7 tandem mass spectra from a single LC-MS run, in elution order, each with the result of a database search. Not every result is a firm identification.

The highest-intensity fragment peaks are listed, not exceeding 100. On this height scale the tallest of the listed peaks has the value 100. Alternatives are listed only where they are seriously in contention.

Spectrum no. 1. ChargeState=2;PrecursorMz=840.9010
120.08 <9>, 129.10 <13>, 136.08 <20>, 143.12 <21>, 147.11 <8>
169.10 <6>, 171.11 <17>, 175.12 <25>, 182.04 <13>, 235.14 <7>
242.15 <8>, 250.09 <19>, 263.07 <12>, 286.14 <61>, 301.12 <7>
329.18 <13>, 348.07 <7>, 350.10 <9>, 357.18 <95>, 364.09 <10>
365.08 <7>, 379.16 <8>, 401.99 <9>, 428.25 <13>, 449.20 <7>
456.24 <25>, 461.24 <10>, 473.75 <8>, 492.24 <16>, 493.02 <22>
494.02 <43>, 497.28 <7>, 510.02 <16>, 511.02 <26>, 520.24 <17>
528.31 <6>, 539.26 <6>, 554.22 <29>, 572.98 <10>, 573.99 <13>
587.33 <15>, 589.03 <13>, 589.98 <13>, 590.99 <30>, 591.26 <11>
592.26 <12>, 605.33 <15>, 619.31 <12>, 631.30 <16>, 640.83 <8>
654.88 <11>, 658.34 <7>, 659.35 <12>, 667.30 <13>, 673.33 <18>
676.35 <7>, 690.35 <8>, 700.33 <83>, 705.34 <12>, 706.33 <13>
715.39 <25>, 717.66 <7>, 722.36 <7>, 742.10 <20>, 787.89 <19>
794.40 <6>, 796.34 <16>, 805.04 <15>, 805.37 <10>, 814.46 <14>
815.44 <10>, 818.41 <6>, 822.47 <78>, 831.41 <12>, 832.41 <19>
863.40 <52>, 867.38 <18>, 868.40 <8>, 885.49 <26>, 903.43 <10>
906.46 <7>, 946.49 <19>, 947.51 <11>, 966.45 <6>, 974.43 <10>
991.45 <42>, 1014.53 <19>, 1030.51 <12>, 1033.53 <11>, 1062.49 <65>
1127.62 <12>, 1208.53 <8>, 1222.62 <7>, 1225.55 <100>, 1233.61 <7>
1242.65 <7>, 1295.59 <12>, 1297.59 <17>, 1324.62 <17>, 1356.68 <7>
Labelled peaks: 136.08 imm Y | 143.12 a_2 | 171.11 b_2 | 175.12 y_1 | 286.14 b_3 | 329.18 a_4 | 357.18 b_4 | 428.25 a_5 | 449.20 internal-DAVY | 456.24 b_5 | 619.31 b_6 | 690.35 b_7 | 700.33 y_7 | 818.41 b_8 | 863.40 y_8 | 974.43 y_9-NH3 | 991.45 y_9 | 1062.49 y_10 | 1208.53 y_11-NH3 | 1225.55 y_11 | 1324.62 y_12
Best candidate: AVDAVYAQYPNGAT[+27.9949]GR [low]
Observed mass: 1679.787 Da

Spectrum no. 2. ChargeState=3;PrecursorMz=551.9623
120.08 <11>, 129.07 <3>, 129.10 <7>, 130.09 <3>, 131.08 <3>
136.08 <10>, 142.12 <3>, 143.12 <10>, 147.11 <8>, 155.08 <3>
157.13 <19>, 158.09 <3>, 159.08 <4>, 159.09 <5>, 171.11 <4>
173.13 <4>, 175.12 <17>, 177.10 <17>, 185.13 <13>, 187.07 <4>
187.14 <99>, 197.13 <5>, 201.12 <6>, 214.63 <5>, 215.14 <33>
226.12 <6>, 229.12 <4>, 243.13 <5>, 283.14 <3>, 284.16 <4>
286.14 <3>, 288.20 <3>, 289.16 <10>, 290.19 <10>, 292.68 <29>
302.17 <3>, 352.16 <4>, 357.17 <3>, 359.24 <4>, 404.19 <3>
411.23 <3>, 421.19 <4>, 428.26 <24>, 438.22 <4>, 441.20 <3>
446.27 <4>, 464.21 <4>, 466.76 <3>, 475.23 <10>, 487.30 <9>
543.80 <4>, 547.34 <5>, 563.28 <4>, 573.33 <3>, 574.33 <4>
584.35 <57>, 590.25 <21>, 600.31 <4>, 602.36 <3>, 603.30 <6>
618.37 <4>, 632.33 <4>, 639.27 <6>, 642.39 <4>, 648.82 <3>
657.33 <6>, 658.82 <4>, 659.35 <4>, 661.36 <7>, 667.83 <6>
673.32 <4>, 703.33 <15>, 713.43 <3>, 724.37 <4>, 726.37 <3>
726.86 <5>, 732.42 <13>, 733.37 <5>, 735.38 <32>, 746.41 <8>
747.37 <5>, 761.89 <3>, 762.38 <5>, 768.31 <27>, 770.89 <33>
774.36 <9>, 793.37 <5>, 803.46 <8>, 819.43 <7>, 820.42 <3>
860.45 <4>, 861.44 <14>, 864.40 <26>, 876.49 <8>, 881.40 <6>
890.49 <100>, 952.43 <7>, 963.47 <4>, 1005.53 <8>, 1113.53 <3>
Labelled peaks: 136.08 imm Y | 157.13 a_2 | 158.09 y_1-NH3 | 175.12 y_1 | 185.13 b_2 | 214.63 y_4²⁺ | 411.23 y_4-NH3 | 428.26 y_4 | 600.31 y_10²⁺ | 642.39 y_6 | 648.82 y_11-NH3²⁺ | 657.33 y_11²⁺ | 713.43 y_7 | 726.37 y_13-H2O²⁺ | 726.86 y_13-NH3²⁺ | 735.38 y_13²⁺ | 761.89 y_14-H2O²⁺ | 762.38 y_14-NH3²⁺ | 770.89 y_14²⁺ | 876.49 y_8 | 1005.53 y_9 | 1113.53 b_10
Best candidate: IAGVNH[+57.0215]EYATIPGVR [high]
Mods: carbamidomethylation on H6 | Calculated mass: 1652.8635 Da | Error: +1.0 ppm | Explained intensity: 21% | Backbone bonds with an ion: 11 of 14 | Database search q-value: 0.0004 | Observed mass: 1652.865 Da

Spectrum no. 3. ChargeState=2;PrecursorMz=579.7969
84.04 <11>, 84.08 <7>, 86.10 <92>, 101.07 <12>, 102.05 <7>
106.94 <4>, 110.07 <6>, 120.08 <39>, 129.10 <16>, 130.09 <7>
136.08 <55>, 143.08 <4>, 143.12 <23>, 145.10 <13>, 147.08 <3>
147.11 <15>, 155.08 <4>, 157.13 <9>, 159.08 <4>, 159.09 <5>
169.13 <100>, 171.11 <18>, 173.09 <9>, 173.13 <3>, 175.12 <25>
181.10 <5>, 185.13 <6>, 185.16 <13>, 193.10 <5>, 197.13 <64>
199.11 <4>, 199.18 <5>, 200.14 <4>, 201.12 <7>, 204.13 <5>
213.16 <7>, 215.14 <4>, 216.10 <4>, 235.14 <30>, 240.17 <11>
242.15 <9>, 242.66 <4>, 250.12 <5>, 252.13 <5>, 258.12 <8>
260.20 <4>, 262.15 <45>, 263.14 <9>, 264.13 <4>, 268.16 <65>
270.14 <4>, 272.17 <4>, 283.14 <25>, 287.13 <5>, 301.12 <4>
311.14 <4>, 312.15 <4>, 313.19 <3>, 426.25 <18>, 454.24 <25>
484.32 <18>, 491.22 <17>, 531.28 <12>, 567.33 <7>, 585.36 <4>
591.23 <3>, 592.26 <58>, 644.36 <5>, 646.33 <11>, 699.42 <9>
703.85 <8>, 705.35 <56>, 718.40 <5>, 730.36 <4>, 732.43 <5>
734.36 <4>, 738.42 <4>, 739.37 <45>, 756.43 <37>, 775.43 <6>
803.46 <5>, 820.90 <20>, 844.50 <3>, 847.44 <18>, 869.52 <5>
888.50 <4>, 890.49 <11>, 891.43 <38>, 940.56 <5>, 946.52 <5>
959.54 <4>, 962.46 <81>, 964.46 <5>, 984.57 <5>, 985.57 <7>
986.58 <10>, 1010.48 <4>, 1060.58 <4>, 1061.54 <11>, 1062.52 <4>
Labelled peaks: 86.10 imm L/I | 143.12 internal-VA-CO | 159.08 internal-TG | 159.09 imm W | 169.13 a_2 | 171.11 internal-VA | 175.12 y_1 | 197.13 b_2 | 215.14 internal-IT | 216.10 internal-TGG | 240.17 a_3 | 258.12 internal-AW | 262.15 y_2 | 268.16 b_3 | 426.25 a_4 | 454.24 b_4 | 491.22 y_5 | 567.33 b_5 | 592.26 y_6 | 705.35 y_7 | 891.43 y_8 | 962.46 y_9 | 1061.54 y_10
Best candidate: PVAWITGGDSR [very high]
Mods: none | Calculated mass: 1157.5829 Da | Error: -3.2 ppm | Explained intensity: 52% | Backbone bonds with an ion: 8 of 10 | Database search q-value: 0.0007 | Observed mass: 1157.579 Da

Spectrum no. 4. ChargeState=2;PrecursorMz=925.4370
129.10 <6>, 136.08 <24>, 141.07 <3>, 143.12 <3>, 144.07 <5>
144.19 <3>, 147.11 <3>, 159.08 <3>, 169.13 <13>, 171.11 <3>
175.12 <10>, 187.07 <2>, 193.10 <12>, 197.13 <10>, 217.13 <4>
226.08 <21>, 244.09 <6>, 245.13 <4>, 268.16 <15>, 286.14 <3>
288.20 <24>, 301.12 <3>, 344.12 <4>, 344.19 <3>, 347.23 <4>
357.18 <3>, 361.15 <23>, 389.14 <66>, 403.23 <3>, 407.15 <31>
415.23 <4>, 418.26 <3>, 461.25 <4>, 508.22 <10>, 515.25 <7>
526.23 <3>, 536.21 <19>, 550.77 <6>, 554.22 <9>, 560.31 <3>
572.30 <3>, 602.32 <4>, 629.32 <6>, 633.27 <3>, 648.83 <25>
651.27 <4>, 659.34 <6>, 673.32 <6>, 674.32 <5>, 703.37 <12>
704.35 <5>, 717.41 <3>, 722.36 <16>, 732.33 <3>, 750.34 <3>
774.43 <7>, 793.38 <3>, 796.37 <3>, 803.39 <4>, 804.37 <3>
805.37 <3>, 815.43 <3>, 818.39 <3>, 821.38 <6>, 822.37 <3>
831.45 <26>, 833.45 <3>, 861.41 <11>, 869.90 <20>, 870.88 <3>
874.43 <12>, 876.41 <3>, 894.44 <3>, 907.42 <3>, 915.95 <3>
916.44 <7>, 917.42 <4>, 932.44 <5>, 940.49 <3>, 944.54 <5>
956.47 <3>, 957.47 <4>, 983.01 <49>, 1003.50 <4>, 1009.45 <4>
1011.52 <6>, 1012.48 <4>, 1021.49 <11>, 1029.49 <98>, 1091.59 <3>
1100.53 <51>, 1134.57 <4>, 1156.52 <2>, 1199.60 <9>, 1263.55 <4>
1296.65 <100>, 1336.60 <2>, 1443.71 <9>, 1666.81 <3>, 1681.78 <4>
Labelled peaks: 136.08 imm Y | 143.12 internal-VA-CO | 159.08 a_1 | 169.13 internal-PV-CO | 171.11 internal-VA | 175.12 y_1 | 197.13 internal-PV | 217.13 internal-FP-CO | 226.08 b_2-H2O | 244.09 b_2 | 245.13 internal-FP | 268.16 internal-PVA | 288.20 y_2 | 344.19 internal-FPV | 357.18 internal-QDI | 389.14 b_3-H2O | 403.23 y_3 | 407.15 b_3 | 415.23 internal-FPVA | 515.25 y_9²⁺ | 526.23 a_4 | 536.21 b_4-H2O | 550.77 y_10²⁺ | 554.22 b_4 | 602.32 y_5 | 633.27 b_5-H2O | 648.83 y_12²⁺ | 651.27 b_5 | 703.37 y_6 | 722.36 y_13²⁺ | 732.33 b_6-H2O | 750.34 b_6 | 793.38 a_7 | 818.39 y_7 | 821.38 b_7 | 932.44 y_8 | 1029.49 y_9 | 1100.53 y_10 | 1199.60 y_11 | 1296.65 y_12 | 1443.71 y_13
Best candidate: E[+57.0215]GYFPVAPNDTAQDIR [moderate] / [+57.0215]-EGYFPVAPNDTAQDIR [very low]
These differ only in where the modification sits.
Observed mass: 1848.859 Da

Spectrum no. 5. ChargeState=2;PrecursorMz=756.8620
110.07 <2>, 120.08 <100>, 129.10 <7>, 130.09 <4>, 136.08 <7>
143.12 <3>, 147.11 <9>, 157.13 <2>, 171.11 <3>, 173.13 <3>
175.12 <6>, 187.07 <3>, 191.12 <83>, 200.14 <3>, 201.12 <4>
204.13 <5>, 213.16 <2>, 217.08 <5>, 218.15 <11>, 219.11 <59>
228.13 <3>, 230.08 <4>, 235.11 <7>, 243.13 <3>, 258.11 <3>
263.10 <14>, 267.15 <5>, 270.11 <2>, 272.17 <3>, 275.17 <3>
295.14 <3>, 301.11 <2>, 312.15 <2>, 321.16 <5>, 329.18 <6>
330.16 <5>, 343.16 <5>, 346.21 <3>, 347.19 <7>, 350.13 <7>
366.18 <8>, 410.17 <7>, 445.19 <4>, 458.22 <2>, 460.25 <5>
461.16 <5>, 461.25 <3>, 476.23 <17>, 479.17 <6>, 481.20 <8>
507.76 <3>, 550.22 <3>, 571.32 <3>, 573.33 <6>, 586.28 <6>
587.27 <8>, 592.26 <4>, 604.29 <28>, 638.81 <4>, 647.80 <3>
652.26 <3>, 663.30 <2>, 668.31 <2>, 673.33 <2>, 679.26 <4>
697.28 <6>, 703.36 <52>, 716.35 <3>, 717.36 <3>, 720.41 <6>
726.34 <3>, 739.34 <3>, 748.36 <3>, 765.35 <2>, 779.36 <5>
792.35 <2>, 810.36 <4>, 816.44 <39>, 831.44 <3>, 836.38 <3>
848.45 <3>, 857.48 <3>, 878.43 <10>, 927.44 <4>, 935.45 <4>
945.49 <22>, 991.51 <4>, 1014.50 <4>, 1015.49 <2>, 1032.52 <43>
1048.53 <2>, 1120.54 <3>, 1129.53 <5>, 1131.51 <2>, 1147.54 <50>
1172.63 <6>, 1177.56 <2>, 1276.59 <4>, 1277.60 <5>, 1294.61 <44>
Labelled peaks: none
Best candidate: no reliable match
Observed mass: 1511.709 Da

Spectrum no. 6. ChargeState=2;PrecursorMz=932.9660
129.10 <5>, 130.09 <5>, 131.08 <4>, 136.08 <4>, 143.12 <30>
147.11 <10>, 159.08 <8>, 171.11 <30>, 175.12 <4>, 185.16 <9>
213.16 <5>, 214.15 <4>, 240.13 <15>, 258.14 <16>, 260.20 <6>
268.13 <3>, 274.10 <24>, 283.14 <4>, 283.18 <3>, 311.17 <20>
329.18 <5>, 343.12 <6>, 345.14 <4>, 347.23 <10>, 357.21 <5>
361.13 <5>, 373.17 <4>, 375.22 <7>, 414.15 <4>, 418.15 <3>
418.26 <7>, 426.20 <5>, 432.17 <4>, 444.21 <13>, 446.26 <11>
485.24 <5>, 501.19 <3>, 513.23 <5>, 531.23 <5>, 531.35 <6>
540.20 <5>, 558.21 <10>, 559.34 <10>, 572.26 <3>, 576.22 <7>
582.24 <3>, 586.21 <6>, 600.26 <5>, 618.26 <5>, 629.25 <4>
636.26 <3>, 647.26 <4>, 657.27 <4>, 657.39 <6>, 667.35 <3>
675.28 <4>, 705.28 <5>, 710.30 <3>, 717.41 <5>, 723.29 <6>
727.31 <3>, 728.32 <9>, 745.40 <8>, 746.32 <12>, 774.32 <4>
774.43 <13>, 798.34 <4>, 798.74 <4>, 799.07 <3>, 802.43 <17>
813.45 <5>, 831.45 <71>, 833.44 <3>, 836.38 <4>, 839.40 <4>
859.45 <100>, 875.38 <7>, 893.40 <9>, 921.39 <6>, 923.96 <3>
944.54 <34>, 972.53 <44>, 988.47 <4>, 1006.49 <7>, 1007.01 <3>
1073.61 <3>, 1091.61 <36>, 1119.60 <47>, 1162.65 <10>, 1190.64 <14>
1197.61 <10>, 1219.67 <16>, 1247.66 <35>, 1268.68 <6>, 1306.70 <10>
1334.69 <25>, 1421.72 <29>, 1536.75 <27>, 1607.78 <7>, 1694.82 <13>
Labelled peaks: 129.10 y_1-H2O | 130.09 y_1-NH3 | 131.08 internal-SA-CO | 143.12 a_2 | 147.11 y_1 | 159.08 internal-SA | 171.11 b_2 | 240.13 b_3-H2O | 258.14 b_3 | 260.20 y_2 | 274.10 internal-SAD | 311.17 b_4-H2O | 329.18 b_4 | 357.21 y_3-H2O | 361.13 internal-SADS | 373.17 internal-VSAD | 375.22 y_3 | 426.20 b_5-H2O | 444.21 b_5 | 446.26 y_4 | 513.23 b_6-H2O | 531.23 b_6 | 559.34 y_5 | 600.26 b_7-H2O | 728.32 b_9-H2O | 745.40 y_7 | 802.43 y_8 | 839.40 y_18-NH3²⁺ | 859.45 y_9 | 875.38 b_10-H2O | 893.40 b_10 | 923.96 precursor-H2O²⁺ | 972.53 y_10 | 988.47 b_11-H2O | 1119.60 y_11 | 1190.64 y_12 | 1247.66 y_13 | 1334.69 y_14 | 1421.72 y_15 | 1536.75 y_16 | 1607.78 y_17 | 1694.82 y_18
Best candidate: AVSADSSGAFIGGGELAS[+27.9949]LK [high]
Mods: formylation on S18 | Calculated mass: 1863.9214 Da | Error: -2.1 ppm | Explained intensity: 60% | Backbone bonds with an ion: 17 of 19 | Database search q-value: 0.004 | Observed mass: 1863.917 Da

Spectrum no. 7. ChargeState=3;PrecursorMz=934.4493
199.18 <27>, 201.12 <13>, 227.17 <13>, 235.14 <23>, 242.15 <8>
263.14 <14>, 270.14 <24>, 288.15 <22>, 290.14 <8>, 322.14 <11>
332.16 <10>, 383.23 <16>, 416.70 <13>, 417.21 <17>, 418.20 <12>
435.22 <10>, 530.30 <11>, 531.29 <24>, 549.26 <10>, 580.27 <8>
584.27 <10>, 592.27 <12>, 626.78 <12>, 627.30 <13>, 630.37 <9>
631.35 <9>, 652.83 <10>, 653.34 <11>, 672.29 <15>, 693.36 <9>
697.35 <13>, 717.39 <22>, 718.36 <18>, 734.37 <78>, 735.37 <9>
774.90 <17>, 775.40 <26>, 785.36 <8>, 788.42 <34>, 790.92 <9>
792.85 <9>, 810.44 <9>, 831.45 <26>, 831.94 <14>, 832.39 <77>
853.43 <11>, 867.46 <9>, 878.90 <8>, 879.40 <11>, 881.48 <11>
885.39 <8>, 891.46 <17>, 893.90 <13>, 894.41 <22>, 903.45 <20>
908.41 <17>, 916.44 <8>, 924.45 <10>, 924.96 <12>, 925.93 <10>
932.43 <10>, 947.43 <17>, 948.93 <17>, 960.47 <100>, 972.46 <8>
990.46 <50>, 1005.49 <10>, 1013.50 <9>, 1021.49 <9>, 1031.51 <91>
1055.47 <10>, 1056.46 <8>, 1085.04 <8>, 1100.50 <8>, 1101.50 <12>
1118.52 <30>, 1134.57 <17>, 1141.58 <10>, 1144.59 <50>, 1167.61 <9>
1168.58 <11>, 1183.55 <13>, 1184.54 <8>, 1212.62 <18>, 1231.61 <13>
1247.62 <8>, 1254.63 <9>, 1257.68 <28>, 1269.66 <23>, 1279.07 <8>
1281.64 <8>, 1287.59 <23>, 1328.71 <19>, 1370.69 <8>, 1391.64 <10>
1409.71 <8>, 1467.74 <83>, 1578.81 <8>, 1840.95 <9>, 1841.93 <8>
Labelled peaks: 199.18 a_2 | 227.17 b_2 | 416.70 y_7²⁺ | 549.26 y_5 | 785.36 b_14²⁺ | 832.39 y_7 | 925.93 y_16²⁺ | 932.43 b_9-H2O | 960.47 y_17-H2O²⁺ | 972.46 y_9-H2O | 990.46 y_9 | 1021.49 b_10 | 1100.50 y_10-H2O | 1101.50 y_10-NH3 | 1118.52 y_10 | 1134.57 b_11 | 1231.61 y_11 | 1279.07 y_23-NH3²⁺ | 1281.64 b_12 | 1287.59 y_23²⁺ | 1391.64 y_12 | 1409.71 b_13
Best candidate: LLPADSEHSAIFQC[+57.0215]LQGTPWSDTAR at M+1 [high]
Mods: carbamidomethylation on C14 | Calculated mass: 2799.3286 Da | Explained intensity: 27% | Backbone bonds with an ion: 11 of 24 | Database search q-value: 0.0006 | Observed mass: 2800.326 Da (M+1 peak)

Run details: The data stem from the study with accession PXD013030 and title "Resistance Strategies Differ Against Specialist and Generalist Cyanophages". The sample: organism: Synechococcus; treatment: cyanophage infection. Peptides were generated by digestion with trypsin. Acquisition: HCD on Q Exactive.